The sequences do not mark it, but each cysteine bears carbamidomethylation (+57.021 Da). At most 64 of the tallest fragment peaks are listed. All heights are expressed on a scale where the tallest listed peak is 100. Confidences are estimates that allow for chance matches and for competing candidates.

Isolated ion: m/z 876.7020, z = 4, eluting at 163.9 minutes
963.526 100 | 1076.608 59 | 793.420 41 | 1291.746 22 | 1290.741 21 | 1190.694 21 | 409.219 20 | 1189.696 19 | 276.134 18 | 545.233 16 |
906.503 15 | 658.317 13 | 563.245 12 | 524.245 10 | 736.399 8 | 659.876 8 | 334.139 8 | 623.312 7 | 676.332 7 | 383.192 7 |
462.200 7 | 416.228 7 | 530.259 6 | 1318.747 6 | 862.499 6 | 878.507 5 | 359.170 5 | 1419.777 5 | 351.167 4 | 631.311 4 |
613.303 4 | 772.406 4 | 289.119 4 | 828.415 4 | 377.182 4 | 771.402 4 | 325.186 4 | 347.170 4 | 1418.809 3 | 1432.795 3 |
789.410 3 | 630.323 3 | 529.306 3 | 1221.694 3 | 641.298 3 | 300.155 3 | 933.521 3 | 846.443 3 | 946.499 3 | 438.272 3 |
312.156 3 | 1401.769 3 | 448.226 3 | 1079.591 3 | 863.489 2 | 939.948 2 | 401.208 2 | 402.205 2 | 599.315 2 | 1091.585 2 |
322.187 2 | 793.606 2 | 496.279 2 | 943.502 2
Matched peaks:
416.228 → y4
529.306 → y5 +L
862.499 → y8 +PHV
933.521 → y9 +A
1091.585 → y11 +SA
Assignment: AVMLAANAIVAGEAEIVVAGGMENMSAAPHVLPGSR
How sure: 0.60
Close rivals: nothing close
Precursor neutral mass: 3502.779 Da
Further peaks fit a co-eluting peptide: DAFQTLIGLGLVDSFR, 2+, precursor 876.47. Ions: y2 322.187, b3 334.139, y3 409.219, y4 524.245, b5 563.245, y5 623.312, y6 736.399, b7 789.410, y7 793.420, y8 906.503, y9 963.526, y10 1076.608, y12 1290.741

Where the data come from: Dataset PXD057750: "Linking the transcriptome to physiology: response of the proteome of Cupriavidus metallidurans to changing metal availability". Source species: Cupriavidus metallidurans CH34. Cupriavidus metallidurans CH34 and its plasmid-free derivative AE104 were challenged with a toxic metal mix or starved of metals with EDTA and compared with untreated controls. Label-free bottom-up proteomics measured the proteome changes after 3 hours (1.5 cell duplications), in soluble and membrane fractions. The sample: medium: Tris-buffered mineral salt medium with sodium gluconate. Proteins were proteolysed with trypsin. How were the spectra acquired? On Orbitrap Exploris 480, using HCD.